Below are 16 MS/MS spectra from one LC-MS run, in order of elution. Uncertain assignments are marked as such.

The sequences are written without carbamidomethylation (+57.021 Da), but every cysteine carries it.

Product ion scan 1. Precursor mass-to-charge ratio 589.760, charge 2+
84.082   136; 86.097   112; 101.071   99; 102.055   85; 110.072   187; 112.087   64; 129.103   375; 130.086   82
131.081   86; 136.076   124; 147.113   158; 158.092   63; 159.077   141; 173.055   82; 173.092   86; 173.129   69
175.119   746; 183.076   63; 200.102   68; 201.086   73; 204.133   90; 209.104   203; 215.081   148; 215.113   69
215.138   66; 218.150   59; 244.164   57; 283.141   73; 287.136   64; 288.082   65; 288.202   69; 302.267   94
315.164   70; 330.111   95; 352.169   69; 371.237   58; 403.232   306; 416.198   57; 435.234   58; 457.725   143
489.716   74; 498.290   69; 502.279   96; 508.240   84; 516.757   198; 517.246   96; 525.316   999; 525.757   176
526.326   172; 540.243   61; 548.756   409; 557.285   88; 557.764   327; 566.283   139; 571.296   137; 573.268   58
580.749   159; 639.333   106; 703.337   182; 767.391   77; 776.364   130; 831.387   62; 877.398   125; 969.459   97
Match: EAM(+15.99)QHMM(+15.99)IR (good) / EAM(+15.99)QHM(+15.99)MIR (speculative)
The fragments leave the site open.
Backbone bonds with an ion: 7 of 8
Interpreted peaks (first sequence):
ion	m/z
y1	175.12
y2	288.20
y3	435.23
y4	566.28
y5	703.34
y5++	352.17
y6	831.39
y6++	416.20
y7++	489.72
b2	201.09
y1-NH3	158.09
y3-CH4SO	371.24
y4-CH4SO	502.28
y5-CH4SO	639.33
y6-CH4SO	767.39
b2-H2O	183.08
b3-H2O	330.11
a1	102.06
a2	173.09
parent-H2O++	580.75
imm(L/I)	86.10
imm(Q)	101.07
imm(H)	110.07
imm(R-NH3)	112.09

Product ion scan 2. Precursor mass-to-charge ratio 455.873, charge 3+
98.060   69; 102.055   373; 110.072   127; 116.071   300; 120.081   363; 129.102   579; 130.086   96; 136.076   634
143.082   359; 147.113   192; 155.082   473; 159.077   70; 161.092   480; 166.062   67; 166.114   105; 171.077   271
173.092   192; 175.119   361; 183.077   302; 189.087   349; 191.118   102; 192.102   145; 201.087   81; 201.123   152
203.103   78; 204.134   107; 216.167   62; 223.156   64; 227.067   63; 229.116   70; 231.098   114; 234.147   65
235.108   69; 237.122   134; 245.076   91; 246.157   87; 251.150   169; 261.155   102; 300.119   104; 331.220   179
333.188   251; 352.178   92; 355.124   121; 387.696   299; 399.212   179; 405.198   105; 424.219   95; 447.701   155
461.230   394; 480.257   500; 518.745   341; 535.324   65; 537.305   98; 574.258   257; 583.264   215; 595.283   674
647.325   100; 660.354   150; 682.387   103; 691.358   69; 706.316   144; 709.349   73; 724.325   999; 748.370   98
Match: EAEDFAEQDRR (firm)
Backbone bonds with an ion: 7 of 10
Interpreted peaks:
ion	m/z
y1	175.12
y2	331.22
y2++	166.11
y5++	352.18
y6++	387.70
y7++	461.23
y8++	518.75
y9++	583.26
b2	201.09
y9-H2O++	574.26
b2-H2O	183.08
a1	102.06
a2	173.09
imm(F)	120.08
Probably mixed in: STEDFSAR, charge 2, m/z 456.71; its peaks: b2 189.09, y2 246.16, y3 333.19, y4 480.26, y5 595.28, y6 724.33

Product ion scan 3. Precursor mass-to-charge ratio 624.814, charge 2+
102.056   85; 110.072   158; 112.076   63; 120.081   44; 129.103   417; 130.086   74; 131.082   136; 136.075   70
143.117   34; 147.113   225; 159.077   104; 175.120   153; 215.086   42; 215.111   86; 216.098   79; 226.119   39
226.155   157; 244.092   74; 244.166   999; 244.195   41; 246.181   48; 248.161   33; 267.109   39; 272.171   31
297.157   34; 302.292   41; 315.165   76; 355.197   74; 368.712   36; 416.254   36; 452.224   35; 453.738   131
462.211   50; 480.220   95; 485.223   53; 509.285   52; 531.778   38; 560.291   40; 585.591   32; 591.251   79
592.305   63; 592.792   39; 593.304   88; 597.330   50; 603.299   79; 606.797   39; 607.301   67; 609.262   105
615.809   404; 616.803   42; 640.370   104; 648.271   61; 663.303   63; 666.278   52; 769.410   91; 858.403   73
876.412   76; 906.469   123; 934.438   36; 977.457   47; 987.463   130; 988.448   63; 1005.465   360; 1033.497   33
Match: EGGVHEGPLEPK (firm)
Backbone bonds with an ion: 10 of 11
Interpreted peaks:
ion	m/z
y1	147.11
y2	244.17
y6	640.37
y7	769.41
y8	906.47
y8++	453.74
y10++	531.78
y11++	560.29
b3	244.09
b5	480.22
b6	609.26
b7	666.28
b9	876.41
b10	1005.47
y1-H2O	129.10
y1-NH3	130.09
y2-H2O	226.16
y3-H2O	355.20
b5-H2O	462.21
b6-H2O	591.25
b7-H2O	648.27
b9-H2O	858.40
b10-H2O	987.46
a1	102.06
a2	159.08
a3	216.10
a5	452.22
parent-H2O++	615.81
internal HE	267.11
imm(H)	110.07

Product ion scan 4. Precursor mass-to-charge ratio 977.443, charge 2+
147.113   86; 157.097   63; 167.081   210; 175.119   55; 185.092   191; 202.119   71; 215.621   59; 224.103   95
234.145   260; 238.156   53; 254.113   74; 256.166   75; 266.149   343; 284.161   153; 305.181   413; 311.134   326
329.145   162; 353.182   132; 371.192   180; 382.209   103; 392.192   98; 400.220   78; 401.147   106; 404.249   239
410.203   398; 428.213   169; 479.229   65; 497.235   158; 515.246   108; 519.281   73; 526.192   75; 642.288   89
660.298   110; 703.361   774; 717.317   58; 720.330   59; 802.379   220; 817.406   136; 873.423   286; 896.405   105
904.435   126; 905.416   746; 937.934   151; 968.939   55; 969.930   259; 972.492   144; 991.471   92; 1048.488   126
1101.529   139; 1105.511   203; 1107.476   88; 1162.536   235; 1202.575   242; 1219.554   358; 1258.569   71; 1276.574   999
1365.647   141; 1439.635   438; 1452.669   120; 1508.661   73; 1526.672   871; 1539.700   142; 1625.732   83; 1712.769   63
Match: GSPSVSYGGGGGSSNPSDVASK (firm)
Backbone bonds with an ion: 19 of 21
Interpreted peaks:
ion	m/z
y1	147.11
y2	234.15
y3	305.18
y4	404.25
y5	519.28
y7	703.36
y8	817.41
y9	904.44
y10	991.47
y11	1048.49
y12	1105.51
y13	1162.54
y14	1219.55
y15	1276.57
y16	1439.64
y17	1526.67
y18	1625.73
y19	1712.77
y20++	905.42
b4	329.15
b5	428.21
b6	515.25
y15-H2O	1258.57
y17-H2O	1508.66
y20-H2O++	896.41
b3-H2O	224.10
b4-H2O	311.13
b5-H2O	410.20
b6-H2O	497.24
b7-H2O	660.30
b8-H2O	717.32
a5	400.22
internal SP-CO	157.10
internal SP-H2O	167.08
internal SP	185.09
internal PSV-H2O	266.15
internal PSV	284.16
internal SPSV	371.19

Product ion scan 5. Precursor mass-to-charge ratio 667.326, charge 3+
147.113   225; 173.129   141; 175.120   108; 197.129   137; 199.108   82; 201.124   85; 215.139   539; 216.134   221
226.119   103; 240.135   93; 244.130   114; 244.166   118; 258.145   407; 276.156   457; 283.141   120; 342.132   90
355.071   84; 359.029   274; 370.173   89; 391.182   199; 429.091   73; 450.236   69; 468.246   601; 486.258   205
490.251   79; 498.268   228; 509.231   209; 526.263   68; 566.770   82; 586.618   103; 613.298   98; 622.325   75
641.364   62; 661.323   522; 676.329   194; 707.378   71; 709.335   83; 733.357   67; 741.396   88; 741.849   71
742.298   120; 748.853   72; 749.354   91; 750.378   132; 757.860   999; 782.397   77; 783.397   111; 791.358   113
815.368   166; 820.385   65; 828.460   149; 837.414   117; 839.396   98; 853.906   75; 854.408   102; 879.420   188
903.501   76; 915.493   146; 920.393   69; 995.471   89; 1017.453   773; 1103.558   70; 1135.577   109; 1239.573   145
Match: EIKDPGQSKPEDWVDEK (firm)
Backbone bonds with an ion: 12 of 16
Interpreted peaks:
ion	m/z
y1	147.11
y2	276.16
y3	391.18
y4	490.25
y5	676.33
y6	791.36
y7	920.39
y8	1017.45
y8++	509.23
y12++	709.34
y13++	757.86
y14++	815.37
y15++	879.42
y15+++	586.62
b4	486.26
y2-H2O	258.15
y13-H2O++	748.85
y13-NH3++	749.35
b4-H2O	468.25
b6-H2O	622.33
b7-H2O	750.38
b8-H2O	837.41
b15-H2O++	853.91
a2	215.14
parent-H2O+++	661.32
internal SK	216.13
internal KD	244.13
internal PGQ	283.14
internal PED	342.13
internal PGQS	370.17
internal PGQSK	498.27
b15-H2O++ iso1	854.41

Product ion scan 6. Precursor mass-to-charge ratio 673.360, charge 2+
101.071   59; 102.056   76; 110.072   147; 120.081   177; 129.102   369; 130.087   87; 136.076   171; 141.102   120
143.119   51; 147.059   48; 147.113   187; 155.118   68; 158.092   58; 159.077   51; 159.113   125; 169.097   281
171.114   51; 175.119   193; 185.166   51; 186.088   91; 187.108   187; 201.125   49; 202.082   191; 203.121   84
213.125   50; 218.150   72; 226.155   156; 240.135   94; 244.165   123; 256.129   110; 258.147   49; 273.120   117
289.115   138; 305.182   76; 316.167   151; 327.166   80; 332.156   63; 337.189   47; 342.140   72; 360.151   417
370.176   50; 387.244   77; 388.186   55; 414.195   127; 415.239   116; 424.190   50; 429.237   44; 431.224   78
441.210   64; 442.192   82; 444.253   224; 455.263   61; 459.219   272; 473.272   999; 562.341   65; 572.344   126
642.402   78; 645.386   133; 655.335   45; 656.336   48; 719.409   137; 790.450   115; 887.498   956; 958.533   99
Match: VSSNAPAFVPASAK (firm)
Backbone bonds with an ion: 10 of 13
Interpreted peaks:
ion	m/z
y1	147.11
y2	218.15
y3	305.18
y5	473.27
y6	572.34
y7	719.41
y8	790.45
y9	887.50
y9++	444.25
y10	958.53
b2	187.11
b4	388.19
b5	459.22
y1-H2O	129.10
y1-NH3	130.09
y2-NH3	201.13
y5-H2O	455.26
b2-H2O	169.10
b3-H2O	256.13
b4-H2O	370.18
b5-H2O	441.21
b5-NH3	442.19
a2	159.11
a5	431.22
internal NA-CO	158.09
internal AS	159.08
internal NA	186.09
internal SN	202.08
internal APA	240.14
internal SNA	273.12
internal SSN	289.12
internal PAF	316.17
internal PASA	327.17
internal SSNA	360.15
imm(F)	120.08

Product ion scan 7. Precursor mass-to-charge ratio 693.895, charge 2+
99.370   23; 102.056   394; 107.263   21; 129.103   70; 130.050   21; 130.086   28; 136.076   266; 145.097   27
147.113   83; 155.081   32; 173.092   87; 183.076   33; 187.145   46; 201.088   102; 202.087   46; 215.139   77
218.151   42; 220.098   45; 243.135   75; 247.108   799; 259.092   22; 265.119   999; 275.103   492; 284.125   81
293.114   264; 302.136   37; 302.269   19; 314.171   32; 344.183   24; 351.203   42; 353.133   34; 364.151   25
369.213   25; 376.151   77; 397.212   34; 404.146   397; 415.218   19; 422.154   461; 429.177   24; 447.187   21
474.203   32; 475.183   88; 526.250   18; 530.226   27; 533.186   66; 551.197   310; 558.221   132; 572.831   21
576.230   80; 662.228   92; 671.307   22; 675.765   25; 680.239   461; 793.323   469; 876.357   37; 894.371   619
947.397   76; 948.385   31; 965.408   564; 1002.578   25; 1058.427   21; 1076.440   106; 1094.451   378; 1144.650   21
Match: LEAAGLTLKDVEK (good)
Backbone bonds with an ion: 4 of 12
Interpreted peaks:
ion	m/z
y1	147.11
y9	1002.58
y11	1144.65
y11++	572.83
b2	243.14
b3	314.17
y1-H2O	129.10
y1-NH3	130.09
a2	215.14
imm(E)	102.06

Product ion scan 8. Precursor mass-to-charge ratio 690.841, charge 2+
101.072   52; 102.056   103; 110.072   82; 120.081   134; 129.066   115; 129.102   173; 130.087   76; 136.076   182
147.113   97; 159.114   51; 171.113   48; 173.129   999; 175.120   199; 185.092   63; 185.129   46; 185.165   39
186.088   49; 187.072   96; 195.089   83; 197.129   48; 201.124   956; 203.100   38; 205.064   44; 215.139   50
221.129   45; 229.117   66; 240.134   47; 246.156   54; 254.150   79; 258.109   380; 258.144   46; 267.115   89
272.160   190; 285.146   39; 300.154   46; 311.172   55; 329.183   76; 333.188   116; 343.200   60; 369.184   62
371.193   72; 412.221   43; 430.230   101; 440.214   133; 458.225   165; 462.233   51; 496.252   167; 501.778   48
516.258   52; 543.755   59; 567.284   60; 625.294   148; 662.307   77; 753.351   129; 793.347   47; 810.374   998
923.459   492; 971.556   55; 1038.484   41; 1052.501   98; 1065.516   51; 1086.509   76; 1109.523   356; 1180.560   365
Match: SLAGEIGQEYSAR (firm)
Backbone bonds with an ion: 11 of 12
Interpreted peaks:
ion	m/z
y1	175.12
y2	246.16
y3	333.19
y4	496.25
y5	625.29
y6	753.35
y7	810.37
y8	923.46
y8++	462.23
y9	1052.50
y10	1109.52
y11	1180.56
b2	201.12
b3	272.16
b4	329.18
b5	458.23
y7-NH3	793.35
b3-H2O	254.15
b4-H2O	311.17
b5-H2O	440.21
a2	173.13
a5	430.23
internal AG	129.07
internal IG	171.11
internal LA	185.13
internal GQ	186.09
internal GE	187.07
internal QE	258.11
internal GEI	300.15
internal LAGE	371.19
imm(Q)	101.07
imm(E)	102.06
imm(Y)	136.08

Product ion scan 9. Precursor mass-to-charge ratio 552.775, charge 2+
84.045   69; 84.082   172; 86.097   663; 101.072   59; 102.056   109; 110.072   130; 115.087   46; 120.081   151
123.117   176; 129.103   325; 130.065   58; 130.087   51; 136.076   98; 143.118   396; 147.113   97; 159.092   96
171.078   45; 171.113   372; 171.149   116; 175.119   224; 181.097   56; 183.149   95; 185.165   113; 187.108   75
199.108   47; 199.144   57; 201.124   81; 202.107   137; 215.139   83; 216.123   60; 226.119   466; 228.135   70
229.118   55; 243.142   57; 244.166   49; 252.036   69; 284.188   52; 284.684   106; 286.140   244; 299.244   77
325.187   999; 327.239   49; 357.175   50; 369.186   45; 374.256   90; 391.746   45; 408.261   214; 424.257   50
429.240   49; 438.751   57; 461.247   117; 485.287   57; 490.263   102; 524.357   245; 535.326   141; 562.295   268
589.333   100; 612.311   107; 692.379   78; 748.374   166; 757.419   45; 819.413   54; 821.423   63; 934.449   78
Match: GLDAWTSAAGR (firm)
Backbone bonds with an ion: 6 of 10
Interpreted peaks:
ion	m/z
y1	175.12
y5	461.25
y6	562.30
y7	748.37
y8	819.41
b2	171.11
b3	286.14
b4	357.18
a2	143.12
imm(L/I)	86.10
imm(W)	159.09

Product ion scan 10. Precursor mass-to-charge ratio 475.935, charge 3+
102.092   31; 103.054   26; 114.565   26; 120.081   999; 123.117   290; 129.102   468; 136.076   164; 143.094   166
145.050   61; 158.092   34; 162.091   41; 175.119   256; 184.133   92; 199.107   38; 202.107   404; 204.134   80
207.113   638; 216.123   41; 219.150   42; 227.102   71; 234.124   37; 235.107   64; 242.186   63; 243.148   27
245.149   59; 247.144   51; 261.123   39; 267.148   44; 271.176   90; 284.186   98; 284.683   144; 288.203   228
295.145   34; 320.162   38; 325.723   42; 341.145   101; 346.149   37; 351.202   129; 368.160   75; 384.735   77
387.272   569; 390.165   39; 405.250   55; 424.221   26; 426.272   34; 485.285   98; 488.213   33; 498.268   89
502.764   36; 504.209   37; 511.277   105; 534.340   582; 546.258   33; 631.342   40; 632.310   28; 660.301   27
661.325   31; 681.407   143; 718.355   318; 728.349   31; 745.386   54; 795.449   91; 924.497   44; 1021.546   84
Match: IKYPENFFVLR (firm)
Backbone bonds with an ion: 9 of 10
Interpreted peaks:
ion	m/z
y1	175.12
y2	288.20
y3	387.27
y4	534.34
y5	681.41
y6	795.45
y7	924.50
y8	1021.55
y8++	511.28
b2	242.19
b3	405.25
b5	631.34
b6	745.39
y1-NH3	158.09
y2-NH3	271.18
y8-NH3++	502.76
internal PE-CO	199.11
internal FV-CO	219.15
internal PE	227.10
internal FV	247.14
internal YP	261.12
internal FF-CO	267.15
internal FF	295.15
internal PEN	341.15
internal YPE	390.17
internal PENF	488.21
internal YPEN	504.21
imm(F)	120.08
imm(Y)	136.08

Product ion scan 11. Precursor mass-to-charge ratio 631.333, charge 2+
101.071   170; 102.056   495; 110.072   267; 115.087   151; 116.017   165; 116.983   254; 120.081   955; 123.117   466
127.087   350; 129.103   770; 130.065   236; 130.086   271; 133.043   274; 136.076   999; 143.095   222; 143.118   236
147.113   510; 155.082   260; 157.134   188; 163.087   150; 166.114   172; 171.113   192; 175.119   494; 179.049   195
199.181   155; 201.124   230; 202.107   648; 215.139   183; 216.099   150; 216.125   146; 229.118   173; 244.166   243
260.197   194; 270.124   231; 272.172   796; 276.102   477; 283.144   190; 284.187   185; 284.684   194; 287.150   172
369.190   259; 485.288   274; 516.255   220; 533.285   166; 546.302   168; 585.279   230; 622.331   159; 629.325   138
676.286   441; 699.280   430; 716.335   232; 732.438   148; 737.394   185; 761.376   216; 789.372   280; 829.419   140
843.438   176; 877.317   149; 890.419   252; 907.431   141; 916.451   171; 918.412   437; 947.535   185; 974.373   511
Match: QWSQMDIIIK (good)
Backbone bonds with an ion: 4 of 9
Interpreted peaks:
ion	m/z
y1	147.11
y2	260.20
y6	732.44
y8	947.54
y1-H2O	129.10
y1-NH3	130.09
a1	101.07
a2	287.15
parent-H2O++	622.33

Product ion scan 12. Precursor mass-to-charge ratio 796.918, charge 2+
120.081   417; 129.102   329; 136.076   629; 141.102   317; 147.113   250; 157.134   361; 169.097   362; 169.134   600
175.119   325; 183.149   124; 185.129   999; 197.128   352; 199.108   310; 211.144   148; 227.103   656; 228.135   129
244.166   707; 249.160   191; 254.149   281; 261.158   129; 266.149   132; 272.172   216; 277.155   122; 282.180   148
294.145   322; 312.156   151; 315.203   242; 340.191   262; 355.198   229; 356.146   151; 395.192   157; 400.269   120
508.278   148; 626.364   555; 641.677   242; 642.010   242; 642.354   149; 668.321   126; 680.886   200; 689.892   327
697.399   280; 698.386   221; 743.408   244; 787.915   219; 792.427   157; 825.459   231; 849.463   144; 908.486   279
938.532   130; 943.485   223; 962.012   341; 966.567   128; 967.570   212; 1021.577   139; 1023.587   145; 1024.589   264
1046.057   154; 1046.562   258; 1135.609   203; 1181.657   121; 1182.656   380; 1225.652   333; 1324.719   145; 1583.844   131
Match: QTDLNLLEQSYLR (good)
Backbone bonds with an ion: 4 of 12
Interpreted peaks:
ion	m/z
y1	175.12
y7	908.49
y8	1021.58
y9	1135.61
b6-NH3	668.32
parent-H2O++	787.92
imm(Y)	136.08

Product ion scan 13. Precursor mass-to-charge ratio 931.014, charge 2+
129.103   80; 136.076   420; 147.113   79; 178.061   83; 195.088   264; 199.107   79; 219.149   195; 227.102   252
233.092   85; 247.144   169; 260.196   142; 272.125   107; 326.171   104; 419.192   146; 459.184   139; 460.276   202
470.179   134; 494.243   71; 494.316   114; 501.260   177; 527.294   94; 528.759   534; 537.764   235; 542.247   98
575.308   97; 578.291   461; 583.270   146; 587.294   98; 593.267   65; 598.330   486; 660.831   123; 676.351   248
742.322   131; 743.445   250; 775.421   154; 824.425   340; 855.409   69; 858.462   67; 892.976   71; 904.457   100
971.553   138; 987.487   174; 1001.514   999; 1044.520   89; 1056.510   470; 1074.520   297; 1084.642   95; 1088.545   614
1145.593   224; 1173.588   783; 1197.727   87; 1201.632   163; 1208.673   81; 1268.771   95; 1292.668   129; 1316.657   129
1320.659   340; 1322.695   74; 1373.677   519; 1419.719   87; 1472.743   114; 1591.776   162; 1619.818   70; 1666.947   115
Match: GHPSDVALILDPIIASSR (good)
Backbone bonds with an ion: 7 of 17
Interpreted peaks:
ion	m/z
y7	743.45
y8	858.46
y9	971.55
y10	1084.64
y11	1197.73
y12	1268.77
y16	1666.95
b2	195.09
b6	593.27

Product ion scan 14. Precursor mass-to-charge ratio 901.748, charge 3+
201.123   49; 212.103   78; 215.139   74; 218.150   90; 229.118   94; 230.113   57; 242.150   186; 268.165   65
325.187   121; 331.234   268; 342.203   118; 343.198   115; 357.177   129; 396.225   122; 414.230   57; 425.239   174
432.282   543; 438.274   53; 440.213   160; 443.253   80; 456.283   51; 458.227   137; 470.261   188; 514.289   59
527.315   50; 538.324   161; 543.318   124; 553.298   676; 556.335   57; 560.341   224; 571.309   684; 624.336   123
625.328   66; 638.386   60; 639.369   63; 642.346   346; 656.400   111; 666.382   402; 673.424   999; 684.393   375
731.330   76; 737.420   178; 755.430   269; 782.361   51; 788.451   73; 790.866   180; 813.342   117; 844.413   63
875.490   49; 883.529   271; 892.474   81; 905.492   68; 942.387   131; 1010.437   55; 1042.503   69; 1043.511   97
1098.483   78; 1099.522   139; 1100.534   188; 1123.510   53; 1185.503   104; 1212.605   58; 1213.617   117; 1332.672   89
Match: GGSTGYDMAVALPGLQSGVEGDAEM(+15.99)FK (tentative)
Interpreted peaks:
ion	m/z
y7	813.34
y8	942.39
y10	1098.48
y11	1185.50
y15++	790.87
b11	1010.44
b12	1123.51
y15-NH3++	782.36

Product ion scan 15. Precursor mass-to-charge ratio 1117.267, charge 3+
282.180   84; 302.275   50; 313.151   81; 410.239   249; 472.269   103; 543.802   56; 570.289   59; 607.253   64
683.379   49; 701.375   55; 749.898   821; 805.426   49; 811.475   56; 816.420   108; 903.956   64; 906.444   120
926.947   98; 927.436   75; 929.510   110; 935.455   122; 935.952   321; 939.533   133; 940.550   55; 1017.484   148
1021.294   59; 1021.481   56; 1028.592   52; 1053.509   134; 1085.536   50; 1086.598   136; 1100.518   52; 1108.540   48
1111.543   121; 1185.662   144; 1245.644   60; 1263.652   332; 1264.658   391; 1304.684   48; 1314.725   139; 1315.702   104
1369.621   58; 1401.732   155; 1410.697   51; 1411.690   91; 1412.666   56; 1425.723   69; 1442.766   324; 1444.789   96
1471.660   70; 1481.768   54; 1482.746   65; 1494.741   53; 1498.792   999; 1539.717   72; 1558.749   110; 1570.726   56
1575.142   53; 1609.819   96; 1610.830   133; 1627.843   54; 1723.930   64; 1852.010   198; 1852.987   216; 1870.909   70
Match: KLVGDANLQFVEQPALQPPEFVINQADQLK (firm)
Backbone bonds with an ion: 15 of 29
Interpreted peaks:
ion	m/z
y7	816.42
y8	929.51
y9	1028.59
y11	1304.68
y12	1401.73
y12++	701.38
y13	1498.79
y13++	749.90
b8	811.48
b9	939.53
b10	1086.60
b10++	543.80
b11	1185.66
b12	1314.73
b13	1442.77
b15	1610.83
b16	1723.93
b17	1852.01
b27++	1481.77
y14-NH3	1609.82
y14-NH3++	805.43
b13-NH3	1425.72
b24-H2O++	1315.70
internal PAL	282.18
internal QPAL	410.24
internal PPEFV	570.29
internal PPEFVI	683.38

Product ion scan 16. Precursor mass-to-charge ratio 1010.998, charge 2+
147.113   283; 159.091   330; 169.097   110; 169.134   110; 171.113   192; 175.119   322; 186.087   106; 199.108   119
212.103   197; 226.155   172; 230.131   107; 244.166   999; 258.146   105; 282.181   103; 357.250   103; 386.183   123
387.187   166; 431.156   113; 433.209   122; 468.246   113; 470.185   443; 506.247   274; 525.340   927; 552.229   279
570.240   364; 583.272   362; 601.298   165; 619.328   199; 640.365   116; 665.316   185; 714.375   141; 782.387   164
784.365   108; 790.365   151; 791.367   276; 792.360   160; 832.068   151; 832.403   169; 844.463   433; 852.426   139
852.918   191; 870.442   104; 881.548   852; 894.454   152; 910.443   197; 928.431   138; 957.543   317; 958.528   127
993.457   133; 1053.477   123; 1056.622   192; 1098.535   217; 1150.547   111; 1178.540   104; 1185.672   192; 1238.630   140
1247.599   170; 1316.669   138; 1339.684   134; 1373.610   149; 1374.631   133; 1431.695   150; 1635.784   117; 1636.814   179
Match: WAQGFDMEVIGFDPALPK (firm)
Backbone bonds with an ion: 12 of 17
Interpreted peaks:
ion	m/z
y1	147.11
y2	244.17
y3	357.25
y5	525.34
y6	640.37
y8	844.46
y9	957.54
y10	1056.62
y11	1185.67
y12	1316.67
y13	1431.70
y15	1635.78
b3	386.18
y2-H2O	226.16
a2	230.13
internal PAL	282.18
internal IGFD	433.21
imm(W)	159.09

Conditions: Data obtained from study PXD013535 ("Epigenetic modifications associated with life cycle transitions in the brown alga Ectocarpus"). Organism of origin: Ectocarpus siliculosus. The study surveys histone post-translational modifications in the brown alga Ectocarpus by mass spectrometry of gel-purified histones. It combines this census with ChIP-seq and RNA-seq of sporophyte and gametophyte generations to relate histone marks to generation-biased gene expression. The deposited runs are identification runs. Experimental condition: strain: Ec32; material: histones from isolated nuclei; extract: acid-extracted histones, SDS-PAGE gel band, protease digest. For digestion, trypsin was used. Instrument used: Q Exactive HF-X. Fragmentation used: HCD.